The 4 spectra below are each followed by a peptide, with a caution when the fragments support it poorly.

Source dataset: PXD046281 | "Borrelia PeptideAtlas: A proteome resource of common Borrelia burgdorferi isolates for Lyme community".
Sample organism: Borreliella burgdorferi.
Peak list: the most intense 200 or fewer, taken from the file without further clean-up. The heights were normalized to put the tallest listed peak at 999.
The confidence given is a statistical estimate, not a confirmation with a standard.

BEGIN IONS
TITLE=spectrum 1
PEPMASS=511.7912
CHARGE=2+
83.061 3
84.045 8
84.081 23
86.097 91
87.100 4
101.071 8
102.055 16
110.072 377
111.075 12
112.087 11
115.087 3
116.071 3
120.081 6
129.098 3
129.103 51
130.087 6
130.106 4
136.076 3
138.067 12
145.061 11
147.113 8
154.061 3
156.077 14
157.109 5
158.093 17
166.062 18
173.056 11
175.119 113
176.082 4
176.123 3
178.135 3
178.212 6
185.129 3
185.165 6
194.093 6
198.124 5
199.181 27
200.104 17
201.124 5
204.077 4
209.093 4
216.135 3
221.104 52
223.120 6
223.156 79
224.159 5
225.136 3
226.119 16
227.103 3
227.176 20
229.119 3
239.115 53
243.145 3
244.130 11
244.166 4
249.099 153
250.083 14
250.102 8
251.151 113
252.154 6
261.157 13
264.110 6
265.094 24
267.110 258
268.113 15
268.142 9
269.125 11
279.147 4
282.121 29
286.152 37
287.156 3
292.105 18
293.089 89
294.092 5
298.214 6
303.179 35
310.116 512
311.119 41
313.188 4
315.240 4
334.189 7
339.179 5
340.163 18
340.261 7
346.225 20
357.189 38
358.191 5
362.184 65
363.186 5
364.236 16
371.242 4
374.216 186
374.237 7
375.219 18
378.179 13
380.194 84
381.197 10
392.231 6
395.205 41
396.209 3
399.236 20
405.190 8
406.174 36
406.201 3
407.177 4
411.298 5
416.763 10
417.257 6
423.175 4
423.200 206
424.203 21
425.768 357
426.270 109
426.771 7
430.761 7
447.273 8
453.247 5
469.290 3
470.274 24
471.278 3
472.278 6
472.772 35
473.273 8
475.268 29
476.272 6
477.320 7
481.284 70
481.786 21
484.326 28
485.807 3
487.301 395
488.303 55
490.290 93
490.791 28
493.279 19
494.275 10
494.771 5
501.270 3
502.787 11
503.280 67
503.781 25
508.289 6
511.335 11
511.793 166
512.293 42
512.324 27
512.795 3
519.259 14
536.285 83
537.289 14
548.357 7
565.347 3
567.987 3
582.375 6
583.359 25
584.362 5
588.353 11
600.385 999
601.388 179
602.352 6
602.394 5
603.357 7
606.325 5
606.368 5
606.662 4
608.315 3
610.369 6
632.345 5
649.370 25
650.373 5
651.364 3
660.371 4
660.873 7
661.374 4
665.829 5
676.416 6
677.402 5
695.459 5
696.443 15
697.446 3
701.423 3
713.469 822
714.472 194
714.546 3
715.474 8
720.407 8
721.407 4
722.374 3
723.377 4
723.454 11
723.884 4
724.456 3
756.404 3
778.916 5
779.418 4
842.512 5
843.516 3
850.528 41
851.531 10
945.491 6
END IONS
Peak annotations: no ion series assigned
Call: unknown
Precursor neutral mass: 1021.568 Da

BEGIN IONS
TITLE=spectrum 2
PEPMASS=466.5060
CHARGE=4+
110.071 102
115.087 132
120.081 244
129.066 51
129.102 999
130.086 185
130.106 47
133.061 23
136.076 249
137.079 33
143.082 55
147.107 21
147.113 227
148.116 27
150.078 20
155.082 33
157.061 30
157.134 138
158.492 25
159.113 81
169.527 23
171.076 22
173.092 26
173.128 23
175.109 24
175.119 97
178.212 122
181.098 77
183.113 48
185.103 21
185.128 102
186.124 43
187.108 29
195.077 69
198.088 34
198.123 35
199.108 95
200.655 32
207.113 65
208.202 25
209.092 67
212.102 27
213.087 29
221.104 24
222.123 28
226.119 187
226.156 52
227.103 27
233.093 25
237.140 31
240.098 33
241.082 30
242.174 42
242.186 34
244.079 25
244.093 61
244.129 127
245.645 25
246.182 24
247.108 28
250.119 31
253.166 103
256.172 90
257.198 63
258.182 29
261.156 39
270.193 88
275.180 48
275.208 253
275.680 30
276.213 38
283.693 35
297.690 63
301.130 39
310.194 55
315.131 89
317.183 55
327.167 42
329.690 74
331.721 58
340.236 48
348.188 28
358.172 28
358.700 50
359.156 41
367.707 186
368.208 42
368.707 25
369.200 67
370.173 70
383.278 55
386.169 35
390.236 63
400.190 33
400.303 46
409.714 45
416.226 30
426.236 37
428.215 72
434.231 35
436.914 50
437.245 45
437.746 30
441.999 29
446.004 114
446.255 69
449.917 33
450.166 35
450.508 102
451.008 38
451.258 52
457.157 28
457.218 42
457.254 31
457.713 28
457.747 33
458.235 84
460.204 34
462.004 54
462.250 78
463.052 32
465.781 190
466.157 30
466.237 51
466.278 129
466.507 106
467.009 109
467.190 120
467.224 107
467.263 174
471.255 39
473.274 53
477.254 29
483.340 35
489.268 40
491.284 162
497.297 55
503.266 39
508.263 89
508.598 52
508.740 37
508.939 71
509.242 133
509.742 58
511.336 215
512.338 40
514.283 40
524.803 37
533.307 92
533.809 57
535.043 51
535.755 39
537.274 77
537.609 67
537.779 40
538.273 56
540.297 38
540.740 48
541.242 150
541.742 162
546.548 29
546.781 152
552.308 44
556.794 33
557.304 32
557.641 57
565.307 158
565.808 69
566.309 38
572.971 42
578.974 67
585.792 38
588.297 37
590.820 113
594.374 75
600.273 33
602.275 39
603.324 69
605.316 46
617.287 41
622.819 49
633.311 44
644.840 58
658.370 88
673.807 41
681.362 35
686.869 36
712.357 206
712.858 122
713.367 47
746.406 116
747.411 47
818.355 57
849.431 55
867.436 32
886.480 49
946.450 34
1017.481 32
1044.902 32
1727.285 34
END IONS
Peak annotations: no ion series assigned
Call: unidentified
Precursor neutral mass: 1861.995 Da

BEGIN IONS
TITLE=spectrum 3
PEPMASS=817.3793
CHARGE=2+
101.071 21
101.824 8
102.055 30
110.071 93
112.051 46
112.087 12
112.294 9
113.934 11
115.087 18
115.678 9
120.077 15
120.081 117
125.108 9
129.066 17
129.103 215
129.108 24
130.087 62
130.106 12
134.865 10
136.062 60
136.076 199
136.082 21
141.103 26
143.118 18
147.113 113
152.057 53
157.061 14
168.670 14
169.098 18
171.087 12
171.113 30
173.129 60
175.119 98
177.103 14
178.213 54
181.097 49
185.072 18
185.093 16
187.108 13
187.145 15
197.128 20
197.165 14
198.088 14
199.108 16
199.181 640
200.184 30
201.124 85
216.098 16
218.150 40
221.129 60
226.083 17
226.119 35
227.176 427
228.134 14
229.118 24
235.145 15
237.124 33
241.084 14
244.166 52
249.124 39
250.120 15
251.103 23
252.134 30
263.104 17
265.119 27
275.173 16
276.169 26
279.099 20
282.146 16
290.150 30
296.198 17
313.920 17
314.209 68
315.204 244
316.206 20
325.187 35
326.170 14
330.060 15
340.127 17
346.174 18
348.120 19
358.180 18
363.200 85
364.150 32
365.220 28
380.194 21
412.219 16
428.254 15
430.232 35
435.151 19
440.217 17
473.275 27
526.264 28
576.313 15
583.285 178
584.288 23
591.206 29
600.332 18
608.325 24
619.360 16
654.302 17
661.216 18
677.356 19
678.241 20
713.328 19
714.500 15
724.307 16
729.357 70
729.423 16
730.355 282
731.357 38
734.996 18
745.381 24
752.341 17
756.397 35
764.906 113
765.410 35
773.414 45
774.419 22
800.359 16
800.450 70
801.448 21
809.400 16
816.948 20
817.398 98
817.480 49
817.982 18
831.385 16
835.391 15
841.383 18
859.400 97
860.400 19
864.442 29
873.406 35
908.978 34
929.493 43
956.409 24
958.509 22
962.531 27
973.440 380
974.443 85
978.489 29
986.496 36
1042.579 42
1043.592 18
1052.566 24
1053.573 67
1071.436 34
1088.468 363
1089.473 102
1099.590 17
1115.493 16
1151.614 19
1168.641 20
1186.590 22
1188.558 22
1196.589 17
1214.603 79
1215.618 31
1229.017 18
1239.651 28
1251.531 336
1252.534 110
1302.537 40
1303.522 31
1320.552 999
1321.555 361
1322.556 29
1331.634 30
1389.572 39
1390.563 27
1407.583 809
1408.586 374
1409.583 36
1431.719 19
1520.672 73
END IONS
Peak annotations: no ion series assigned
Call: not identified
Precursor neutral mass: 1632.744 Da

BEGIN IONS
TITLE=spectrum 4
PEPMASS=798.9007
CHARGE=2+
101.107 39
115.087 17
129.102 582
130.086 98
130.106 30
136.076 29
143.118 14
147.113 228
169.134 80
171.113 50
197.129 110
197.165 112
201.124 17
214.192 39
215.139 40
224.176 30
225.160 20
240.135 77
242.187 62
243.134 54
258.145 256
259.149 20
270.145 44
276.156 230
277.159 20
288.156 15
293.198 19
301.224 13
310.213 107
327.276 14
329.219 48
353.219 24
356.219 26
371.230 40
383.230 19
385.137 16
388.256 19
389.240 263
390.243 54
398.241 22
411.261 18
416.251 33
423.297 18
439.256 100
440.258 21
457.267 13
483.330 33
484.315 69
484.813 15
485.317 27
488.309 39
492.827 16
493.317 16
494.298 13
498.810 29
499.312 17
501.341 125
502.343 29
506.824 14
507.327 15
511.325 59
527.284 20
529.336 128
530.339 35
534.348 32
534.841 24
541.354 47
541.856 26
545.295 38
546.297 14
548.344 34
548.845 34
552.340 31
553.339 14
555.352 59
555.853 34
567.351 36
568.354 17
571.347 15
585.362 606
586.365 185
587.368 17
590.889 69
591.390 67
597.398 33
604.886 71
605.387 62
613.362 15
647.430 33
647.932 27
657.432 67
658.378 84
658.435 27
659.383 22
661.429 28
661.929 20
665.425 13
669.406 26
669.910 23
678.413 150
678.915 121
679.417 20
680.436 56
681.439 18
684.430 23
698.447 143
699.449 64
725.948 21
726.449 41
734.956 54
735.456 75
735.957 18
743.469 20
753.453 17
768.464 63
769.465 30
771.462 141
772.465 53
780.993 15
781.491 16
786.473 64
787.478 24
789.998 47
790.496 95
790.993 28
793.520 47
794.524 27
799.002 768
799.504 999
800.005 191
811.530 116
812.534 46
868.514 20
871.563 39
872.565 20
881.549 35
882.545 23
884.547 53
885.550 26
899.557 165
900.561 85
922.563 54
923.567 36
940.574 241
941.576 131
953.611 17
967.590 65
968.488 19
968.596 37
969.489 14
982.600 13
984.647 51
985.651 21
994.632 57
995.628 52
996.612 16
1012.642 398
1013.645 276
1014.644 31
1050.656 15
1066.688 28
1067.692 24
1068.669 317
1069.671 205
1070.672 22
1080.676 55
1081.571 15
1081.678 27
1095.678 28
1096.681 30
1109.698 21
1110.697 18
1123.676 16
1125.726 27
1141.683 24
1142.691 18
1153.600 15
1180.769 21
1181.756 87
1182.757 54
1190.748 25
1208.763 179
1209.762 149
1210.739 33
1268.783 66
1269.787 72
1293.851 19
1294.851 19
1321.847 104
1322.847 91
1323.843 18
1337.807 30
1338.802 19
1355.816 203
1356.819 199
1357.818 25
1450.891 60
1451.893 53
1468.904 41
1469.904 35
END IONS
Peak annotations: no ion series assigned
Call: unknown
Precursor neutral mass: 1595.787 Da